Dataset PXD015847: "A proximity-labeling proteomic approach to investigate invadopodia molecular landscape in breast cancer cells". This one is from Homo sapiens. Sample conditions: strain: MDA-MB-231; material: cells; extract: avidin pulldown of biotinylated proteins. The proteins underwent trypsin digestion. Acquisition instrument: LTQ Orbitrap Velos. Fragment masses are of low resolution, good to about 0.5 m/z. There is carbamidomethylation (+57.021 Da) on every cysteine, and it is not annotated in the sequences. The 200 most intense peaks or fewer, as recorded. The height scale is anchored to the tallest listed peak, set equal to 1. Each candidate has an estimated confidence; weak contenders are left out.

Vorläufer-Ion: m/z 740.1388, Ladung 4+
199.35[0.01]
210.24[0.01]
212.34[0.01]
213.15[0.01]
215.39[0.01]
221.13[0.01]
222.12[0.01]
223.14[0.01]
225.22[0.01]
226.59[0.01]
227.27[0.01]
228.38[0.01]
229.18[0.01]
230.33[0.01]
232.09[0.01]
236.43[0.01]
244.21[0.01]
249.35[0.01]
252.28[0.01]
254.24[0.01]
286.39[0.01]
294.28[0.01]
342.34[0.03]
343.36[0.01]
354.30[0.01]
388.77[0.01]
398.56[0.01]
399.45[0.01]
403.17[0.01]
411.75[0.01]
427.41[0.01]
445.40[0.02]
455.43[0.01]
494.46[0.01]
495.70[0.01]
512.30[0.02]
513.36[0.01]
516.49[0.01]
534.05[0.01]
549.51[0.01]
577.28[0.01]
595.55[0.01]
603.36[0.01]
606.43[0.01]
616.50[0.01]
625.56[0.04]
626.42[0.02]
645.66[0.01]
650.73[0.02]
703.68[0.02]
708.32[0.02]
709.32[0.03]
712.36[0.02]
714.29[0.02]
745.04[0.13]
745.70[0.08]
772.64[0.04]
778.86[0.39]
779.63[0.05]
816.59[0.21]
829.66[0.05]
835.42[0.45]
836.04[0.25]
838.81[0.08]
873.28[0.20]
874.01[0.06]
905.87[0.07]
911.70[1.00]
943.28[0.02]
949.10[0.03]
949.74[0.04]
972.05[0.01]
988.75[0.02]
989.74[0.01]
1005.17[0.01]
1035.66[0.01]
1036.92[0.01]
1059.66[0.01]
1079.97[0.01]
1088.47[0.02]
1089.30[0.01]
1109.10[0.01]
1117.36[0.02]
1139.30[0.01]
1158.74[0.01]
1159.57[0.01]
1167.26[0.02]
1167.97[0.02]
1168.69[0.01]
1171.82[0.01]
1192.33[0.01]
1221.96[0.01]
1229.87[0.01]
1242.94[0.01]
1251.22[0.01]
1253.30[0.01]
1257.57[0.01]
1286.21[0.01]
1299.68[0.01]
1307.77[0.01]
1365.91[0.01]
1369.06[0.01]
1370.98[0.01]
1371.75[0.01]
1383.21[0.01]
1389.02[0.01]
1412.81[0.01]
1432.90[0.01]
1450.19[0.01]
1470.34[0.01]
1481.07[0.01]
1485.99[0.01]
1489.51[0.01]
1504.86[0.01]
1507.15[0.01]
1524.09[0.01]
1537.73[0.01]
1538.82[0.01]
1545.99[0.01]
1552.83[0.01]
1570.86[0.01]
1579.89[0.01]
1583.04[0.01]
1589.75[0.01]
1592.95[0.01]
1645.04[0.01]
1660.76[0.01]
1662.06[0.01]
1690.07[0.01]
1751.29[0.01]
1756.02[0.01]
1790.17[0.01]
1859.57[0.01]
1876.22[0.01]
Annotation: nothing assigned
Suggested sequence: not identified
Measured neutral mass: 2956.526 Da